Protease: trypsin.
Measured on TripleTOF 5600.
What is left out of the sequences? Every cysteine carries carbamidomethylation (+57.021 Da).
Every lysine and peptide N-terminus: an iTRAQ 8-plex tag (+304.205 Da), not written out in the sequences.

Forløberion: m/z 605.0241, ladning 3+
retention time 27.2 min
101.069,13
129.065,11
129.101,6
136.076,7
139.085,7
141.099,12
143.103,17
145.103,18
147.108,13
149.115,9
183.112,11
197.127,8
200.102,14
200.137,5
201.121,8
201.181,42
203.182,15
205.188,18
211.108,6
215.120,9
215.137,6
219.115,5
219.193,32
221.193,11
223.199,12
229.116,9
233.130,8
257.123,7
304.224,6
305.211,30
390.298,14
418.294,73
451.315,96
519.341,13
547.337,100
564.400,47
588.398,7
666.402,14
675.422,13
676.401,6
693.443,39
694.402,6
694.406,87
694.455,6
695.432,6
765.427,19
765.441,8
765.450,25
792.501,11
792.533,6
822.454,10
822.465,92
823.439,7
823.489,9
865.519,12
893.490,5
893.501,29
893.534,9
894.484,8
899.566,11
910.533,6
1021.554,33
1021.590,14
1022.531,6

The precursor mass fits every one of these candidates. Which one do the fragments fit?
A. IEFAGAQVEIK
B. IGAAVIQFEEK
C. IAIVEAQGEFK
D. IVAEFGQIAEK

Option A. Compare the matched b and y ions: 10 for A, 2 for B, 2 for C and 3 for D.

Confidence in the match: 0.99
Fragment annotation:
- 101.069: Q immonium
- 129.065: int. AG
- 200.102: int. AQ
- 201.121: int. VE-CO
- 211.108: int. VE-H2O
- 229.116: int. VE
- 257.123: int. GAQ
- 305.211: tag ion
- 390.298: a1
- 418.294: b1
- 451.315: y1
- 519.341: a2
- 547.337: b2
- 564.400: y2
- 676.401: b3-H2O
- 693.443: y3
- 694.406: b3
- 765.441: b4
- 822.465: b5
- 893.501: b6
- 1021.554: b7